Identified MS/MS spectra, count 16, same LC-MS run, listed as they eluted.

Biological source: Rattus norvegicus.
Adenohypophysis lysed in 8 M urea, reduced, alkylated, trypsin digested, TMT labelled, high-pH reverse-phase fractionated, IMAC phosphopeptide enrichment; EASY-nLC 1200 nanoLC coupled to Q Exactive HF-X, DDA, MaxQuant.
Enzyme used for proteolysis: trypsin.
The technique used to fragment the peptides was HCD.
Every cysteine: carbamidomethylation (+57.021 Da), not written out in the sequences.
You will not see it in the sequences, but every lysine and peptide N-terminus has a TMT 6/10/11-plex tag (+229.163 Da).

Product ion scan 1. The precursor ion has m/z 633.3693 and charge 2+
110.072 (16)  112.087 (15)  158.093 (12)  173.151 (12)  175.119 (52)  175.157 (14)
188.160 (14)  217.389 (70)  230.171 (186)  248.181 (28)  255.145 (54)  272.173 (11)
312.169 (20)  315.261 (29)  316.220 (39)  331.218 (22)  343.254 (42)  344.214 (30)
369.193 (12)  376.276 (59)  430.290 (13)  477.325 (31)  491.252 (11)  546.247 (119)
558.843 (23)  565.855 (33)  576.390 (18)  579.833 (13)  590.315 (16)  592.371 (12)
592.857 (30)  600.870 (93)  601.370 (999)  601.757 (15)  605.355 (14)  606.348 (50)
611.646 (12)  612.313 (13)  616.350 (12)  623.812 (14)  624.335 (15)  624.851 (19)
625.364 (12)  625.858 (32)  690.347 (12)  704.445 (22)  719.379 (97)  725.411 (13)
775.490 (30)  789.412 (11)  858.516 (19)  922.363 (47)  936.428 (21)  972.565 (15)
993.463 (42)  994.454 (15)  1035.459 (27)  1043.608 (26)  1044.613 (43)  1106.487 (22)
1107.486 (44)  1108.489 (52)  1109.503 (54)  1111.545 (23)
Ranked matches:
  NM[Oxidation]AQVTK [0.90]
Modified residues: oxidation on M2; Calculated mass: 1264.7215 Da; Matched intensity: 49%
Ions assigned: 230.171: intact tag, 316.220: a1+, 344.214: b1+, 376.276: y1+, 477.325: y2+, 491.252: b2+, 576.390: y3+, 601.370: precursor-CH4SO++, 624.851: precursor-NH3++, 690.347: b4+, 704.445: y4+, 725.411: b5-CH4SO+, 775.490: y5+, 789.412: b5+

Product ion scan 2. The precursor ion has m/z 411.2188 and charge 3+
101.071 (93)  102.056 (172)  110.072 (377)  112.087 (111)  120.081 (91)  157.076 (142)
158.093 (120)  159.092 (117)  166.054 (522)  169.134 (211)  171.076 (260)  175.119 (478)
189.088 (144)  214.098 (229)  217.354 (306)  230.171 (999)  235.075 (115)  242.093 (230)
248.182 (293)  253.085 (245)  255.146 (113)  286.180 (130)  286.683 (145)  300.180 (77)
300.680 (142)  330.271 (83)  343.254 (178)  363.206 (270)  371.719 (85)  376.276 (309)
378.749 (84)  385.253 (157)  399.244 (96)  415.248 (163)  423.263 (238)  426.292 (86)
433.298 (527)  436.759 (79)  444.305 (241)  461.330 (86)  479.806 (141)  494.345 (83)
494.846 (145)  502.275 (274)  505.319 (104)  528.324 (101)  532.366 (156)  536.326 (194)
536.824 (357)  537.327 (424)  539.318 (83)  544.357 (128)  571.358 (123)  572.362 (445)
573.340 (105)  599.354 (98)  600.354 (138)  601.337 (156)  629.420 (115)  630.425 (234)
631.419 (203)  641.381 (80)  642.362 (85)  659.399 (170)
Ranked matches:
  ANWEAQQR [0.90]
Modified residues: only the fixed ones; Calculated mass: 1230.6308 Da; Matched intensity: 22%
Ions assigned: 101.071: Q immonium, 102.056: E immonium, 112.087: R-NH3 immonium, 158.093: y1-NH3+, 159.092: W immonium, 175.119: y1+, 230.171: intact tag, 415.248: b2+, 502.275: y4+, 573.340: a3+, 601.337: b3+

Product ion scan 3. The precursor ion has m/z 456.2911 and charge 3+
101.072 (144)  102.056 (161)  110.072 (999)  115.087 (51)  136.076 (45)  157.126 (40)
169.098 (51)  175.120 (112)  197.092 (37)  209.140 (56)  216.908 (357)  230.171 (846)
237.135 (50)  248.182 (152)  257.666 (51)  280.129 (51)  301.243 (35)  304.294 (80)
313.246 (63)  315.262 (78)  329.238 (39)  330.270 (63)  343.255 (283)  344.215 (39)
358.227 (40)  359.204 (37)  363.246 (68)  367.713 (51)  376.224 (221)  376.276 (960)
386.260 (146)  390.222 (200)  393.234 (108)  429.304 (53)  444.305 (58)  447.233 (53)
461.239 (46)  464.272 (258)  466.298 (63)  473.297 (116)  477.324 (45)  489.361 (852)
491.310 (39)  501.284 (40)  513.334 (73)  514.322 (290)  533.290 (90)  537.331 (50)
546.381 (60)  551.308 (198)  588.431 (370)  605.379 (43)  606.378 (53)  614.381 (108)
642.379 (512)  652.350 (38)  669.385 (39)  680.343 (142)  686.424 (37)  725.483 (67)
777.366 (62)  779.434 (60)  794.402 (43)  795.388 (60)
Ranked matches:
  GVQQHVLK [0.99]
Modified residues: only the fixed ones; Calculated mass: 1365.8498 Da; Matched intensity: 59%; Source protein: Ras GTPase-activating protein 1 (Rasa1, P50904); Position in protein: 1008-1015
Ions assigned: 101.072: Q immonium, 110.072: H immonium, 209.140: int HV-CO, 230.171: intact tag, 237.135: int HV, 363.246: y4++, 376.276: y1+, 386.260: b2+, 390.222: b5++, 489.361: y2+, 491.310: y6++, 514.322: b3+, 588.431: y3+, 614.381: a4+, 642.379: b4+, 725.483: y4+, 779.434: b5+

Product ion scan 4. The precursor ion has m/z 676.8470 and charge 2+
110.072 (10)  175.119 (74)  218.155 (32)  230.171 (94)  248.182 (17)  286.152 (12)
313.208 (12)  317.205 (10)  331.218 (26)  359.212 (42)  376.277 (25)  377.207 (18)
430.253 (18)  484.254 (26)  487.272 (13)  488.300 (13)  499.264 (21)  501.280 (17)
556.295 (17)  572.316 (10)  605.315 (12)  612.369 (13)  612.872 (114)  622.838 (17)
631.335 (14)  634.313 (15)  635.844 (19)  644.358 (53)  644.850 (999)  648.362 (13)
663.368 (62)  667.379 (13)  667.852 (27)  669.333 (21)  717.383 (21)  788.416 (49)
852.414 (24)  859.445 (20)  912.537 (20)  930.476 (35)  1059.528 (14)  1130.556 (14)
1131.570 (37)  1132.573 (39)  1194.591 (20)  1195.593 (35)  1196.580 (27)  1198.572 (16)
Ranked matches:
  EAGM[Oxidation]FAPTQR [0.90]
Modified residues: oxidation on M4; Calculated mass: 1351.6757 Da; Matched intensity: 66%; Source protein: Choline-phosphate cytidylyltransferase A (Pcyt1a, P19836); Position in protein: 187-196
Ions assigned: 175.119: y1+, 230.171: intact tag, 286.152: y2-NH3+, 331.218: a1+, 359.212: b1+, 430.253: b2+, 484.254: y4-NH3+, 487.272: b3+, 501.280: y4+, 572.316: y5+, 634.313: b4+, 644.850: precursor-CH4SO++, 717.383: b5-CH4SO+, 788.416: b6-CH4SO+, 852.414: b6+, 859.445: y8-CH4SO+, 930.476: y9-CH4SO+

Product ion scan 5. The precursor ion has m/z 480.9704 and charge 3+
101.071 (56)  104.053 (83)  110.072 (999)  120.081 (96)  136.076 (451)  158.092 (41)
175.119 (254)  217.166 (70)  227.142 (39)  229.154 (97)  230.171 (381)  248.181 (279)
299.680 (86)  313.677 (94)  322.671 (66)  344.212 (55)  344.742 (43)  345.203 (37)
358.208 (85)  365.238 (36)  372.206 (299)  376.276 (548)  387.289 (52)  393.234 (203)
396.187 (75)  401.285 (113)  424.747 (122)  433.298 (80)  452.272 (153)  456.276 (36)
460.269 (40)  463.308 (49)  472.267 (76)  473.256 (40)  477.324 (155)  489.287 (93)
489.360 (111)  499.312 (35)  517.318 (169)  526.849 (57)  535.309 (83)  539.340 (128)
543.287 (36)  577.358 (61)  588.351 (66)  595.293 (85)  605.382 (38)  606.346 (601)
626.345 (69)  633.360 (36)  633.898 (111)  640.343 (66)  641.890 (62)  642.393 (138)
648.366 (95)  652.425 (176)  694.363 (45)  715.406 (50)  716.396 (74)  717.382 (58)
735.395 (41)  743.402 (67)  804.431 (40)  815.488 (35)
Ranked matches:
  TKLPPGVDR [0.90]
Modified residues: only the fixed ones; Calculated mass: 1439.8866 Da; Matched intensity: 14%; Source protein: Dematin actin binding protein (Dmtn, A0A8I6AT61); Position in protein: 356-364
Ions assigned: 158.092: y1-NH3+, 175.119: y1+, 230.171: intact tag, 344.742: b2++, 401.285: b3++, 526.849: b6++, 543.287: y5+, 633.898: b8++, 640.343: y6+

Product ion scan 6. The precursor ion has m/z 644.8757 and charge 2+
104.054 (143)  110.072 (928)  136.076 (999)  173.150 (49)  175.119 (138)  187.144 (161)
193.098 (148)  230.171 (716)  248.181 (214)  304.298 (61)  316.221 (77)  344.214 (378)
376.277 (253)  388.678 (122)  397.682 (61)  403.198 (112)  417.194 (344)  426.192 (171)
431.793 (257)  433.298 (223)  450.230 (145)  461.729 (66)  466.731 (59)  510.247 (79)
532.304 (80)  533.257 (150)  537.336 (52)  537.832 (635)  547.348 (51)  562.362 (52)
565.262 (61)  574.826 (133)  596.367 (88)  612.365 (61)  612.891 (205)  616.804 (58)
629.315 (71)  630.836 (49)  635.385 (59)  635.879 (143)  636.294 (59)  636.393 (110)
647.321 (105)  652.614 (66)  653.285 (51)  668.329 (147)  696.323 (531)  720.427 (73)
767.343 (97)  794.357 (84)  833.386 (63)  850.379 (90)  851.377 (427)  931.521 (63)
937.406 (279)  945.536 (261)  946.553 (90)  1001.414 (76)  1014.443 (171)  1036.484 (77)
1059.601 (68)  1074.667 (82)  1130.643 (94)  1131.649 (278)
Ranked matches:
  NPQGTWK [0.90]
Modified residues: only the fixed ones; Calculated mass: 1287.7341 Da; Matched intensity: 16%; Source protein: Aldehyde oxidase 1 (Aox1, Q9Z0U5); Position in protein: 1112-1118
Ions assigned: 230.171: intact tag, 316.221: a1+, 344.214: b1+, 376.277: y1+, 720.427: y4+, 945.536: y6+
Probably mixed in: DMGYHVSM[Oxidation]MADSTSR, 3+, precursor 644.96. Ions: 175.119: y1+, 450.230: y4+, 533.257: b3+, 565.262: y5+, 636.294: y6+, 696.323: b4+, 833.386: b5+

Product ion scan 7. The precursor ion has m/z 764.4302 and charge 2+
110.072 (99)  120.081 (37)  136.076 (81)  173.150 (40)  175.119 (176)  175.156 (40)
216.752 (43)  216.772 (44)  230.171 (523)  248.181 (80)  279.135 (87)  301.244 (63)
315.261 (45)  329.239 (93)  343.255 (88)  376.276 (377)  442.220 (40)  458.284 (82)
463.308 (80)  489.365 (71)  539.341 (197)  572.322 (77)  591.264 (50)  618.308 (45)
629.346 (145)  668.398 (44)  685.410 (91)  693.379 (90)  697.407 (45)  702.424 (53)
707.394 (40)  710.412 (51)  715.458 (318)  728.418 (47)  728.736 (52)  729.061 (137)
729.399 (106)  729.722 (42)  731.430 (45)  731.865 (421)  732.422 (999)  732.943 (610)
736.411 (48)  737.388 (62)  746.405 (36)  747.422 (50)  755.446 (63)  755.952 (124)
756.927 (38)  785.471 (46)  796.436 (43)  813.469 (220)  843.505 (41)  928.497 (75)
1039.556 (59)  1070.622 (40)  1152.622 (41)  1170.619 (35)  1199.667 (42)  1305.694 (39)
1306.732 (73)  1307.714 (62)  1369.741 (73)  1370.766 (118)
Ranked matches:
  LM[Oxidation]EIYQEK [0.90]
Modified residues: oxidation on M2; Calculated mass: 1526.8420 Da; Matched intensity: 29%
Ions assigned: 136.076: Y immonium, 230.171: intact tag, 315.261: a1+, 343.255: b1+, 376.276: y1+, 732.422: b4+, 796.436: y4+
Probably mixed in: VENLQPEIK, 2+, precursor 764.46. Ions: 458.284: b2+, 572.322: b3+, 685.410: b4+, 715.458: y4+, 813.469: b5+, 1039.556: b7+

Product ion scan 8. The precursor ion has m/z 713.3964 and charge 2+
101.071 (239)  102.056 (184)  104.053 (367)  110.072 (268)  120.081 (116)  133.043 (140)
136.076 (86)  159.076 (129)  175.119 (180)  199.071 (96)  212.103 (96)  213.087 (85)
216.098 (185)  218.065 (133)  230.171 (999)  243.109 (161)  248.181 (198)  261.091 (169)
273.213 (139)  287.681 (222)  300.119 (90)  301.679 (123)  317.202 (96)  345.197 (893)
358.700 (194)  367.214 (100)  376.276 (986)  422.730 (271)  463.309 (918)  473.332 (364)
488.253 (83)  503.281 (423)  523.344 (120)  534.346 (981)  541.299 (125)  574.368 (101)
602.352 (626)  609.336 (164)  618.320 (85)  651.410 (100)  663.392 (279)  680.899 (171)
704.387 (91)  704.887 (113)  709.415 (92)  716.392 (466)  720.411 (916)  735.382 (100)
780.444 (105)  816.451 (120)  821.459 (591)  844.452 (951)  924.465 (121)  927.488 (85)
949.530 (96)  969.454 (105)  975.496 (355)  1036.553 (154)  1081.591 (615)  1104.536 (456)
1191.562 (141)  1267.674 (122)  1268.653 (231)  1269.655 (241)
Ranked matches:
  DPGFEQFK [0.99]
Modified residues: only the fixed ones; Calculated mass: 1424.7706 Da; Matched intensity: 27%; Source protein: Similar to GPI7 (Predicted) (Pigg, A6KPG3); Position in protein: 410-417
Ions assigned: 101.071: Q immonium, 102.056: E immonium, 120.081: F immonium, 230.171: intact tag, 317.202: a1+, 345.197: b1+, 376.276: y1+, 523.344: y2+, 541.299: y7++, 651.410: y3+, 704.387: precursor-H2O++, 704.887: precursor-NH3++, 780.444: y4+, 1081.591: y7+
Probably mixed in: SWVNQMESQTGEASK, 3+, precursor 714.03. Ions: 463.309: y2+, 503.281: b2+, 534.346: y3+, 602.352: b3+, 663.392: y4+, 716.392: b4+, 720.411: y5+, 821.459: y6+, 844.452: b5+, 975.496: b6+, 1036.553: y8+, 1104.536: b7+, 1191.562: b8+

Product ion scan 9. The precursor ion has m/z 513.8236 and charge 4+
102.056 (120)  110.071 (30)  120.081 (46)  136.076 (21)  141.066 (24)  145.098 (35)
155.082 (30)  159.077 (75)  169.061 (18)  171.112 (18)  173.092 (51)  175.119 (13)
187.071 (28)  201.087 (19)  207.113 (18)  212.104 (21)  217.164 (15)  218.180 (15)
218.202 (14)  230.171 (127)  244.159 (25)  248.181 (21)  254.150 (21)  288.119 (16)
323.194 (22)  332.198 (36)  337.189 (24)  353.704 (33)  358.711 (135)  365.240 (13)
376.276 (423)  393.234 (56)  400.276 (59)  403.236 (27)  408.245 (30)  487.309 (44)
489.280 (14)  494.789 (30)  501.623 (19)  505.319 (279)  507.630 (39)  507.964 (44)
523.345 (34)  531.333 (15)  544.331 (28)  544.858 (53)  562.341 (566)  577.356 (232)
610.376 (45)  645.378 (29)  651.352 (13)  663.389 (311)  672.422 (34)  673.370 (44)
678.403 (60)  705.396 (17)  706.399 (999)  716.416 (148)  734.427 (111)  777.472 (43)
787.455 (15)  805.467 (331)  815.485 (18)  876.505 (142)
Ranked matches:
  TVTVTKPTGVSFK [0.90]
Modified residues: only the fixed ones; Calculated mass: 2051.2599 Da; Matched intensity: 14%; Source protein: CCR4-NOT transcription complex, subunit 1 (Cnot1, G3V7M0); Position in protein: 1051-1063
Ions assigned: 120.081: F immonium, 230.171: intact tag, 376.276: y1+, 523.345: y2+, 531.333: b3+, 544.858: b6++, 610.376: y3+, 672.422: b9++
Probably mixed in: YLAEVATGEK, 3+, precursor 513.63. Ions: 505.319: y2+, 562.341: y3+, 577.356: b3+, 663.389: y4+, 706.399: b4+, 734.427: y5+, 805.467: b5+, 876.505: b6+

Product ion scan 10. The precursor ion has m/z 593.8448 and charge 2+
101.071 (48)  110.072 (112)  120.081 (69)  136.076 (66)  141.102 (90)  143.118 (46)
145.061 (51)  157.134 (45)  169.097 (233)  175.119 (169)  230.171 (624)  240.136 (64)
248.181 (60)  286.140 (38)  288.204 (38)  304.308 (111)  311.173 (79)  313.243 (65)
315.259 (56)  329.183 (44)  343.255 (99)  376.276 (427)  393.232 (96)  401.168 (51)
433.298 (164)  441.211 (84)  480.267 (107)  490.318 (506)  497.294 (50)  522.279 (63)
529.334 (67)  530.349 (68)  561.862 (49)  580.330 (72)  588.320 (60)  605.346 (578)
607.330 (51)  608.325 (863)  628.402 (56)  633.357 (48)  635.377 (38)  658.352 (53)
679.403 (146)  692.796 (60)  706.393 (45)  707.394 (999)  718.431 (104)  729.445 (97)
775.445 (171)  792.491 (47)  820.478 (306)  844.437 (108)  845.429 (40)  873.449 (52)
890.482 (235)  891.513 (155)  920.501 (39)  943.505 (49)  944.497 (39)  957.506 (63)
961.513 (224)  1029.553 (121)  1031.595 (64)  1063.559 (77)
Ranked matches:
  LWVTPGER [0.90]
Modified residues: only the fixed ones; Calculated mass: 1185.6709 Da; Matched intensity: 16%; Source protein: RIKEN cDNA 2510039O18 gene like (2510039O18Rikl, A0A8I5ZM35); Position in protein: 107-114
Ions assigned: 175.119: y1+, 230.171: intact tag, 315.259: a1+, 343.255: b1+, 441.211: y4-NH3+, 529.334: b2+, 628.402: b3+, 658.352: y6+, 729.445: b4+, 844.437: y7+

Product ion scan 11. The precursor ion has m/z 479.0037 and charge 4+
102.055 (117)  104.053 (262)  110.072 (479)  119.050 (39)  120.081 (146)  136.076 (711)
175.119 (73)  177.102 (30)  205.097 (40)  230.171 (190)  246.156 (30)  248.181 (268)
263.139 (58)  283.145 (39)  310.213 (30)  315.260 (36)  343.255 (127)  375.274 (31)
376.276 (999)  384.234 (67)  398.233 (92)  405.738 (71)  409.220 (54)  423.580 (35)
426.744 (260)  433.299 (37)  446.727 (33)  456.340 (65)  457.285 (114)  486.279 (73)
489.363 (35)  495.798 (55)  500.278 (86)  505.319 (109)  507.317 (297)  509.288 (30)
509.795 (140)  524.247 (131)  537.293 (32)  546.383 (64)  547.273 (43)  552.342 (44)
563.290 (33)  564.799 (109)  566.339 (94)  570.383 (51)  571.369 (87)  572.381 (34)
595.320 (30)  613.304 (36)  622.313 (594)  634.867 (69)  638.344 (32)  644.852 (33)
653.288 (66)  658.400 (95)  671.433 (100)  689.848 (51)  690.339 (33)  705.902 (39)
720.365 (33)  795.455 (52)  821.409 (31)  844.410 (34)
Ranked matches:
  LVESHGFEDYMK [0.99]
Modified residues: only the fixed ones; Calculated mass: 1911.9806 Da; Matched intensity: 67%; Source protein: Fatty acid-binding protein 5 (Fabp5, P55053); Position in protein: 13-24
Ions assigned: 102.055: E immonium, 104.053: M immonium, 110.072: H immonium, 120.081: F immonium, 136.076: Y immonium, 177.102: int GF-CO, 205.097: int GF, 230.171: intact tag, 315.260: a1+, 343.255: b1+, 376.276: y1+, 398.233: b5++, 426.744: b6++, 500.278: b7++, 507.317: y2+, 524.247: y11+++, 564.799: b8++, 571.369: b3+, 613.304: b9-H2O++, 622.313: b9++, 658.400: b4+, 795.455: b5+

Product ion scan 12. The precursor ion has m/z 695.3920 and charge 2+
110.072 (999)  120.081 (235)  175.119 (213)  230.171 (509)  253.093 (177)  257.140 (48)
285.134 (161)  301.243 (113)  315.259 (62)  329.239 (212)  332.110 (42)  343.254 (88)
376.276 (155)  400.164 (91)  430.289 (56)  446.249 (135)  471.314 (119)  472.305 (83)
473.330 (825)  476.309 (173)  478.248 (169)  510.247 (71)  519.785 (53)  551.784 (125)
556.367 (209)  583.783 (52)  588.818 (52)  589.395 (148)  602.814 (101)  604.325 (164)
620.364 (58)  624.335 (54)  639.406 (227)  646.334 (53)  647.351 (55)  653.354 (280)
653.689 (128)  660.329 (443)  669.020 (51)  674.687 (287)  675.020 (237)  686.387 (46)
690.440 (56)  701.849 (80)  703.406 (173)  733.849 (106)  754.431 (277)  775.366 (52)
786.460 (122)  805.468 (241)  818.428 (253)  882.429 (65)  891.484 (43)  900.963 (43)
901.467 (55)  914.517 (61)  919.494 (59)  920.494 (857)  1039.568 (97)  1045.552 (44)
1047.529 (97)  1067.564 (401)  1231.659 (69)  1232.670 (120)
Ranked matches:
  LSGLADQMVAR [0.90]
Modified residues: only the fixed ones; Calculated mass: 1388.7649 Da; Matched intensity: 13%; Source protein: CD2 antigen cytoplasmic tail-binding protein 2 (Cd2bp2, F7FJA7); Position in protein: 201-211
Ions assigned: 175.119: y1+, 230.171: intact tag, 315.259: a1+, 343.254: b1+, 430.289: b2+, 604.325: y5+, 686.387: precursor-H2O++, 786.460: b6+, 914.517: b7+, 1045.552: b8+, 1047.529: y10+

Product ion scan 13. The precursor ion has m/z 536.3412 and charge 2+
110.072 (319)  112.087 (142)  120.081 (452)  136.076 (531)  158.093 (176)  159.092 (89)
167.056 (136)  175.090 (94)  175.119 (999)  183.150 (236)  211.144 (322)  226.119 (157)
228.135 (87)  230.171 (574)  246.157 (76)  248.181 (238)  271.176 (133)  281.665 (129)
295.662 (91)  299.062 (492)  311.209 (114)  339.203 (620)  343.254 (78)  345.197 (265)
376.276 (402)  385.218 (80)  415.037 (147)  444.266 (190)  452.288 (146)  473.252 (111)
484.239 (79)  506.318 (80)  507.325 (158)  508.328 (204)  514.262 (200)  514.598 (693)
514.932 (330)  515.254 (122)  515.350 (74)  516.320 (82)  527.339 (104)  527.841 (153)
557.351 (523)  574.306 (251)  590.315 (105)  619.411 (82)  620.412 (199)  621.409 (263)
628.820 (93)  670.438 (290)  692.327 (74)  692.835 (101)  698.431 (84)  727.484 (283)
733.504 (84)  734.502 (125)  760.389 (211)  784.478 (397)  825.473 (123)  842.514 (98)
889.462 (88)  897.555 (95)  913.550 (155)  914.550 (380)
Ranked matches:
  DVLLNLR [0.99]
Modified residues: only the fixed ones; Calculated mass: 1070.6651 Da; Matched intensity: 30%; Source protein: Wolframin ER transmembrane glycoprotein (Wfs1, E9PT53); Position in protein: 865-871
Ions assigned: 112.087: R-NH3 immonium, 158.093: y1-NH3+, 175.119: y1+, 230.171: intact tag, 271.176: y2-NH3+, 345.197: b1+, 385.218: y3-NH3+, 444.266: b2+, 527.339: precursor-H2O++, 557.351: b3+, 670.438: b4+, 727.484: y6+, 784.478: b5+, 897.555: b6+

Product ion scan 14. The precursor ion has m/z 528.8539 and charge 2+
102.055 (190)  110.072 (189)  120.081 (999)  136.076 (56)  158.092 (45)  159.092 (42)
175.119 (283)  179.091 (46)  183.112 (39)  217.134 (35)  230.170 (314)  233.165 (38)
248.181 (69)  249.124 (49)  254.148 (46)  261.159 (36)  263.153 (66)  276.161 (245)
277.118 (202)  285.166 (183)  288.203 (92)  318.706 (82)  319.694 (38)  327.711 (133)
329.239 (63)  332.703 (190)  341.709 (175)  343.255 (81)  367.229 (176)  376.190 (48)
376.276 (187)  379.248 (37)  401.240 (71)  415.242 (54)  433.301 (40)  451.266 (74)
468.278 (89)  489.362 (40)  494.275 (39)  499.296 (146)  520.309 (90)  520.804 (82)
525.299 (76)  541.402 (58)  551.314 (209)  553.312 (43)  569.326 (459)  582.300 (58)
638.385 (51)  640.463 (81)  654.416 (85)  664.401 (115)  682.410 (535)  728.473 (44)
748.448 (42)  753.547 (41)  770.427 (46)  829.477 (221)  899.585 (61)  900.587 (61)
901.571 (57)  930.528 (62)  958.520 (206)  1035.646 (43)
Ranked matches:
  VVLVLER [0.85]
Modified residues: only the fixed ones; Calculated mass: 1055.6906 Da; Matched intensity: 16%; Source protein: Rap guanine nucleotide exchange factor 3 (Rapgef3, Q9Z1C8); Position in protein: 362-368
Ions assigned: 102.055: E immonium, 158.092: y1-NH3+, 175.119: y1+, 230.170: intact tag, 329.239: b1+, 499.296: y4-NH3+, 541.402: b3+, 640.463: b4+, 728.473: y6+, 753.547: b5+

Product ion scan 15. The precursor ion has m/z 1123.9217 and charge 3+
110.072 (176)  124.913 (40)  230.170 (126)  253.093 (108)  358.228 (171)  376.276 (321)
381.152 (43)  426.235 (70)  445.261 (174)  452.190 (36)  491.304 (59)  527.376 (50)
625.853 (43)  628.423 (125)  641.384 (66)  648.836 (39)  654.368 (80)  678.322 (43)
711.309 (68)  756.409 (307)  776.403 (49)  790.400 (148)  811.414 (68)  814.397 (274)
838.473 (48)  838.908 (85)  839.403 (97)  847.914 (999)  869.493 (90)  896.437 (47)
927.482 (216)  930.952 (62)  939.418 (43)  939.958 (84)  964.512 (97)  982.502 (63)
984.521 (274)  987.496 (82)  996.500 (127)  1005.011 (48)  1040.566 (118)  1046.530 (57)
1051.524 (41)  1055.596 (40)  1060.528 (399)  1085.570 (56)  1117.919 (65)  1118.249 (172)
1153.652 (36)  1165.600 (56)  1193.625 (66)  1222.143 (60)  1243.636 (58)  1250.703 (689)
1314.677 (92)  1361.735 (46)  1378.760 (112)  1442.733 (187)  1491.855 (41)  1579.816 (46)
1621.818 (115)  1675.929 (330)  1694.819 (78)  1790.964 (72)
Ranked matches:
  QSPVDIDTGTAQHDPSLQPLLICYDK [0.99]
Modified residues: only the fixed ones; Calculated mass: 3368.7328 Da; Matched intensity: 89%; Source protein: Carbonic anhydrase 2 (Ca2, P27139); Position in protein: 28-53
Ions assigned: 110.072: H immonium, 230.170: intact tag, 253.093: int HD, 358.228: b1+, 376.276: y1+, 381.152: int QHD, 426.235: int PSLQ, 445.261: b2+, 452.190: int AQHD, 491.304: y2+, 625.853: y8++, 641.384: b4+, 654.368: y3+, 756.409: b5+, 790.400: b13++, 814.397: y4+, 838.473: y12++, 838.908: b14-H2O++, 839.403: b14-NH3++, 847.914: b14++, 869.493: b6+, 896.437: b15++, 927.482: y5+, 930.952: b16-H2O++, 939.958: b16++, 964.512: y14++, 984.521: b7+, 987.496: b17-H2O++, 996.500: b17++, 1040.566: y6+, 1051.524: b18-H2O++, 1060.528: b18++, 1085.570: b8+, 1117.919: precursor-H2O+++, 1118.249: precursor-NH3+++, 1153.652: y7+, 1165.600: b20++, 1193.625: y19++, 1222.143: b21++, 1243.636: b10+, 1250.703: y8+, 1314.677: b11+, 1361.735: y9-NH3+, 1378.760: y9+, 1442.733: b12+, 1491.855: y10+, 1675.929: y12+, 1694.819: b14+, 1790.964: y13+

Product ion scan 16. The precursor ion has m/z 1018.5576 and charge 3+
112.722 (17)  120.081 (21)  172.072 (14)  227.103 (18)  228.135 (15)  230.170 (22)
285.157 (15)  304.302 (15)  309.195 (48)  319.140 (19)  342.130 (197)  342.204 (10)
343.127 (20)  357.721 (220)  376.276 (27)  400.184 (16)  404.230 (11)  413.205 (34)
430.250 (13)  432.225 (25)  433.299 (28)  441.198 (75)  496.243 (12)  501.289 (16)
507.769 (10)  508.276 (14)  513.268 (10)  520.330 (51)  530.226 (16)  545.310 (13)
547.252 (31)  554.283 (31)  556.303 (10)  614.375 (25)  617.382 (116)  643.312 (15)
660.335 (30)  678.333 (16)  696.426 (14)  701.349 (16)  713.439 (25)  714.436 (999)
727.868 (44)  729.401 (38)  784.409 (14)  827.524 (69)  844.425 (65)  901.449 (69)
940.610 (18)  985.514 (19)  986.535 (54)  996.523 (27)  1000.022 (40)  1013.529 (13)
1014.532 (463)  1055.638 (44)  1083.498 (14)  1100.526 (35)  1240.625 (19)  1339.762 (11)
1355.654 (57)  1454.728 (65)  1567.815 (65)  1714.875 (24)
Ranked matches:
  AEALDDGLPEDVLFGNLDLLPPSGK [0.99]
Modified residues: only the fixed ones; Calculated mass: 3052.6374 Da; Matched intensity: 86%
Ions assigned: 120.081: F immonium, 172.072: int GN, 227.103: int PE, 228.135: int NL, 230.170: intact tag, 285.157: int GNL, 309.195: y4++, 319.140: int FGN, 342.130: int PED, 342.204: int LDL, 357.721: y5++, 376.276: y1+, 400.184: int GNLD, 430.250: b2+, 432.225: int LFGN, 433.299: y2+, 441.198: int PEDV, 501.289: b3+, 520.330: y3+, 554.283: int PEDVL, 614.375: b4+, 617.382: y4+, 696.426: y5-H2O+, 701.349: int PEDVLF, 714.436: y5+, 729.401: b5+, 827.524: y6+, 844.425: b6+, 901.449: b7+, 940.610: y7+, 986.535: a8+, 996.523: b8-H2O+, 1014.532: b8+, 1055.638: y8+, 1240.625: b10+, 1355.654: b11+, 1454.728: b12+, 1567.815: b13+, 1714.875: b14+